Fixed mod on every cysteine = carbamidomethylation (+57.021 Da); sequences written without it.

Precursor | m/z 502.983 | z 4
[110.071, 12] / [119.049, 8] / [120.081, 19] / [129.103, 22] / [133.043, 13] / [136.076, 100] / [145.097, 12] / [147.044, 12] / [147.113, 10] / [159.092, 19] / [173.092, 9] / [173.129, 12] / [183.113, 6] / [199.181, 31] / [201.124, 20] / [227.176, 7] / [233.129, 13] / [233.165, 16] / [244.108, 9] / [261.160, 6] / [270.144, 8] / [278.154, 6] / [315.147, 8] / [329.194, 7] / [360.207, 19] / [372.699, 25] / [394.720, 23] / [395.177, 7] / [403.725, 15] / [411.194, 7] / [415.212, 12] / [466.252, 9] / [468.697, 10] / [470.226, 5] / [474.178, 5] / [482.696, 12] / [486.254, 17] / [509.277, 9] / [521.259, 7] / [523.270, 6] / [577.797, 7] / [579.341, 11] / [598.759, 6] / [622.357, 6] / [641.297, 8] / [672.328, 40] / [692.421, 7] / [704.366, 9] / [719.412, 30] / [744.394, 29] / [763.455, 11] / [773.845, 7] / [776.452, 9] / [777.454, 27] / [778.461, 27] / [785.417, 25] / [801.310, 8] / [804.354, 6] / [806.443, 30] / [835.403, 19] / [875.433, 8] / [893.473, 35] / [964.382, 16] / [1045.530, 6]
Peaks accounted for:
imm H: 110.071
y1-18: 129.103
imm C(cam): 133.043
imm Y: 136.076
y1: 147.113
imm W: 159.092
y2: 278.154
y3: 415.212
internal-KPED: 470.226
b8-17(2+): 474.178
b8(2+): 482.696
y4: 486.254
y8(2+): 523.270
y5: 672.328
y12(2+): 773.845
y6: 785.417
b7: 804.354
b8: 964.382
y8: 1045.530
Ranked matches: {"YGNKPEDCPYLWAHMK": "almost certain, 99%"}
From protein: Glycogen debranching enzyme (Agl, F8VPN4)
Position in protein: 495-510
Precursor neutral mass: 2007.903 Da
Residues the ladder does not order: Y1-K4, P5-D7, P9-Y10
Another precursor seems to contribute: GWALLHPGR/2 at m/z 503.78, with b2 244.108, b3 315.147, y3 329.194, y4 466.252, y6 692.421, y7 763.455

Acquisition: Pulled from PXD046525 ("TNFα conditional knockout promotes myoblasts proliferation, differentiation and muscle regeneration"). Sample: Mus musculus. Recorded for this sample: material: primary myoblasts; genotype: floxed control (Tnf flox); time: 2 days differentiation; extract: cytoplasmic protein fraction. Digest: trypsin. Fragmentation by HCD; spectra measured on Orbitrap Exploris 480.